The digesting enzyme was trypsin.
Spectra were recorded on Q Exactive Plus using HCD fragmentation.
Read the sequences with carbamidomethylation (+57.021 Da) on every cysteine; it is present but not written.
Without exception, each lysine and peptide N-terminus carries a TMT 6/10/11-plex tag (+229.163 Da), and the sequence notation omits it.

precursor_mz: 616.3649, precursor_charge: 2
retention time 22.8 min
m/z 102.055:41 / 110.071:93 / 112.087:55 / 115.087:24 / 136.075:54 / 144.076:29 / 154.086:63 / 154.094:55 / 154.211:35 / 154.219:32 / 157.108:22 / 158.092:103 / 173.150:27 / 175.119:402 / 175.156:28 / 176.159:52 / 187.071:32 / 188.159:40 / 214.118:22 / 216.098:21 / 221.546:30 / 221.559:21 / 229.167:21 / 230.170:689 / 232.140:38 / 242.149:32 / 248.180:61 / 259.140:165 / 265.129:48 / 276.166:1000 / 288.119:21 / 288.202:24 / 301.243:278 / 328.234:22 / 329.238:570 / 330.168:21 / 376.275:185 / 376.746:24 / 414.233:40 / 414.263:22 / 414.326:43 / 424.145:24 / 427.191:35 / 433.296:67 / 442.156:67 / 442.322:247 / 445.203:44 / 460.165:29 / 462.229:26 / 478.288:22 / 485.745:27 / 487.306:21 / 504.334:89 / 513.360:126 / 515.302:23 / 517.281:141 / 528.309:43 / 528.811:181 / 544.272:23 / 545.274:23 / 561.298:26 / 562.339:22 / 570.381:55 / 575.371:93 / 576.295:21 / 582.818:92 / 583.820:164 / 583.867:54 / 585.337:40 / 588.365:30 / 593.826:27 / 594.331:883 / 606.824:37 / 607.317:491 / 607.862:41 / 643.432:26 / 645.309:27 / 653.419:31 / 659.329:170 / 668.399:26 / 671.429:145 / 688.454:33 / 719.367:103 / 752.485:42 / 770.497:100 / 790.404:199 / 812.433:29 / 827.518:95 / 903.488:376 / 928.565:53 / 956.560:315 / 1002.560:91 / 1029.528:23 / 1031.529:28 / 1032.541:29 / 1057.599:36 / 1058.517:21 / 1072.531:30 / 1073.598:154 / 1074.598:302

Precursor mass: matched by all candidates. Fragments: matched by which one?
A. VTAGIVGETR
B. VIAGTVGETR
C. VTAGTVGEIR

Option B, VIAGTVGETR.

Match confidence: 99%
Matched peaks: [(102.055, "E immonium"), (112.087, "R-NH3 immonium"), (157.108, "y(1)-H2O"), (158.092, "y(1)-NH3"), (175.119, "y(1)"), (187.071, "internal GE"), (230.170, "intact tag"), (242.149, "internal IAG"), (259.140, "y(2)-NH3"), (276.166, "y(2)"), (288.119, "internal GET"), (301.243, "a(1)"), (329.238, "b(1)"), (414.326, "a(2)"), (442.322, "b(2)"), (445.203, "y(4)-NH3"), (462.229, "y(4)"), (513.360, "b(3)"), (544.272, "y(5)-NH3"), (561.298, "y(5)"), (570.381, "b(4)"), (643.432, "a(5)"), (653.419, "b(5)-H2O"), (671.429, "b(5)"), (719.367, "y(7)"), (752.485, "b(6)-H2O"), (770.497, "b(6)"), (790.404, "y(8)"), (827.518, "b(7)"), (903.488, "y(9)"), (928.565, "a(8)"), (956.560, "b(8)"), (1057.599, "b(9)")]